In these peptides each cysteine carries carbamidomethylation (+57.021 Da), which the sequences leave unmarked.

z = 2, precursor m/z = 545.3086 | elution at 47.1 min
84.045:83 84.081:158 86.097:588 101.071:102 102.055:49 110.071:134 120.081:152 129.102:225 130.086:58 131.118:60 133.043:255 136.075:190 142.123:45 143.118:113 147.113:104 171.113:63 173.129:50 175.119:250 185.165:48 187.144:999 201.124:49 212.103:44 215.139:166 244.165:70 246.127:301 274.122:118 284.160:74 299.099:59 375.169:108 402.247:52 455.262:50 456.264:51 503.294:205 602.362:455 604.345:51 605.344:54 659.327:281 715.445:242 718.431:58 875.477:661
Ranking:
1) TICIVTVQR: 99%
PTMs: only the fixed ones
Share of listed intensity explained: 68%
Backbone bonds with an ion: 6 of 8
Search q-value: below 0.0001
Neutral mass: 1088.603 Da
Ion assignments:
84.045: immonium Q-NH3
86.097: immonium L/I
101.071: immonium Q
133.043: immonium C(cam)
173.129: int. VT-CO
175.119: y1
187.144: a2
201.124: int. VT
215.139: b2
246.127: int. IC-CO
274.122: int. IC
375.169: b3
402.247: y3
503.294: y4
602.362: y5
715.445: y6
875.477: y7

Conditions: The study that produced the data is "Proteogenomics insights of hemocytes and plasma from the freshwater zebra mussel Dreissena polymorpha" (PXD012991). The analysed material came from Dreissena polymorpha. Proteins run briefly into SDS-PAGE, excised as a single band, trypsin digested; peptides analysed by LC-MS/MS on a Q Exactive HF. Digested with trypsin.